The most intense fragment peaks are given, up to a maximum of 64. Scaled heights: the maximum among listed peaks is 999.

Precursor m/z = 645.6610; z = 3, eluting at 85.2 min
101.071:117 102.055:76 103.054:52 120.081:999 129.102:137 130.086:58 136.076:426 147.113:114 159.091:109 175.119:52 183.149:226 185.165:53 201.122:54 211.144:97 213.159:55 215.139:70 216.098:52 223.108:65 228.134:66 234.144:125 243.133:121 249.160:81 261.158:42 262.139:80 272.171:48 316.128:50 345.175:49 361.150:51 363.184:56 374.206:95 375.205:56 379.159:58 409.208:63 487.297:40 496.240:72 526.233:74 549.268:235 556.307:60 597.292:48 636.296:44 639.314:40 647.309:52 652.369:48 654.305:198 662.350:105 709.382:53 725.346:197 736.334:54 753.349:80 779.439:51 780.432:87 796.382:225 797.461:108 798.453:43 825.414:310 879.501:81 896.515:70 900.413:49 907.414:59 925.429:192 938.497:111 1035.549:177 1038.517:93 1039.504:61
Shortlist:
1. YSQFINFPIYLWESK - 0.99
PTMs: none
Formula: C96H131N19O24
Precursor error: -0.1 ppm
Explained intensity: 63%
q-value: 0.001
Observed mass: 1933.961 Da
What each peak is: 147.113 = y1+, 234.144 = y2+, 363.184 = y3+, 549.268 = y4+, 662.350 = y5+, 825.414 = y6+, 938.497 = y7+, 1035.549 = y8+, 379.159 = b3+, 526.233 = b4+, 639.314 = b5+, 753.349 = b6+, 900.413 = b7+, 129.102 = y1-H2O+, 130.086 = y1-NH3+, 345.175 = y3-H2O+, 361.150 = b3-H2O+, 736.334 = b6-NH3+, 223.108 = a2+, 183.149 = PI-CO internal, 211.144 = PI internal, 216.098 = SQ internal, 228.134 = IN internal, 261.158 = FI internal, 316.128 = WE internal, 374.206 = PIY internal, 375.205 = FIN internal, 101.071 = imm. Q, 102.055 = imm. E, 120.081 = imm. F, 136.076 = imm. Y, 159.091 = imm. W

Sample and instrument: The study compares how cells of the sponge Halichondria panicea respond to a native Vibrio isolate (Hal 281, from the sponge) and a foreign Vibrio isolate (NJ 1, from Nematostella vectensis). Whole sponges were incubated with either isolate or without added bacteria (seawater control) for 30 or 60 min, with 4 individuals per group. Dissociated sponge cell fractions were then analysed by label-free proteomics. Experimental condition: organism: Halichondria panicea; material: dissociated sponge cells. Proteins were proteolysed with trypsin. Acquisition: HCD on Q Exactive Plus.